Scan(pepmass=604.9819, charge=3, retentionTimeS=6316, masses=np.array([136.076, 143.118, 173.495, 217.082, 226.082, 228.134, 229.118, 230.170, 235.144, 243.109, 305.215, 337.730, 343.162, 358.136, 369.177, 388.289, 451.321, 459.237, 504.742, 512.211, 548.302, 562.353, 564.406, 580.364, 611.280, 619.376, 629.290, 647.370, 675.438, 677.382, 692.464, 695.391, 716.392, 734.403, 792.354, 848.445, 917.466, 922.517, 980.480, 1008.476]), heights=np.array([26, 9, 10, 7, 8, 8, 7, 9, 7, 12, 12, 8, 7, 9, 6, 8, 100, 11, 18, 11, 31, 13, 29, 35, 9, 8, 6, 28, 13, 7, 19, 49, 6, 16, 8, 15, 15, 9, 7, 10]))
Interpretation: NQDATVYVGGLDEK(tmtpro) (confident)
Mods: a TMTpro tag on K14
Molecular formula: C72[13C]7H126N18[15N]2O28
Mass error: +0.7 ppm
Intensity explained: 54%
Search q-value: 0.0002
Source protein: Splicing factor 3B subunit 4 (Sf3b4, Q8QZY9)
Protein positions: 10-23
Species: Mus musculus
Peak identities: imm(Y) (136.08), b2-NH3 (226.08), internal-GGL (228.13), internal-LD (229.12), b2 (243.11), intact tag (305.22), internal-GGLD (343.16), b3 (358.14), y1 (451.32), b5-H2O (512.21), y2-H2O (562.35), y2 (580.36), b6-H2O (611.28), b6 (629.29), y3-H2O (677.38), y3 (695.39), b7 (792.35), y6 (922.52)

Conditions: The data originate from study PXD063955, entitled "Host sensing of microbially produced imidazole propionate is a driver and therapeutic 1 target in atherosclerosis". The sample was sourced from Mus musculus. Peptides were generated by digestion with trypsin. Peptides were fragmented with HCD and the spectra were recorded on Orbitrap Fusion.